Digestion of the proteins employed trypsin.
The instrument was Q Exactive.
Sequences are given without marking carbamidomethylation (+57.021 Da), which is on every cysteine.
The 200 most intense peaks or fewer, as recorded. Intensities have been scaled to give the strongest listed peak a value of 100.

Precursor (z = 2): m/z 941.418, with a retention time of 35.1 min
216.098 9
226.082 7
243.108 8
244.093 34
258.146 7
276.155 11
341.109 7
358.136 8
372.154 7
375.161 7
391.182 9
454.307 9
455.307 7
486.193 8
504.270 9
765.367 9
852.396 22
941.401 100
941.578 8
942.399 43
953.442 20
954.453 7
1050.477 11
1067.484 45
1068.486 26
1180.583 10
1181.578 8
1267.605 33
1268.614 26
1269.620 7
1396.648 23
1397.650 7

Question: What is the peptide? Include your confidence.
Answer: NENQESINTSSSSLDEK
Confidence in the match: near certain, 99%

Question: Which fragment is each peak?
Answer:
| m/z | ion |
|---|---|
| 276.155 | y2 |
| 391.182 | y3 |
| 504.270 | y4 |
| 765.367 | y7 |
| 852.396 | y8 |
| 953.442 | y9 |
| 1067.484 | y10 |
| 1180.583 | y11 |
| 1267.605 | y12 |
| 1396.648 | y13 |
| 244.093 | b2 |
| 358.136 | b3 |
| 486.193 | b4 |
| 258.146 | y2-H2O |
| 1050.477 | y10-NH3 |
| 226.082 | b2-H2O |
| 341.109 | b3-NH3 |
| 216.098 | a2 |
| 243.108 | internal NQ |
| 372.154 | internal ENQ |
| 954.453 | y9 iso1 |
| 1068.486 | y10 iso1 |
| 1181.578 | y11 iso1 |
| 1268.614 | y12 iso1 |
| 1269.620 | y12 iso2 |
| 1397.650 | y13 iso1 |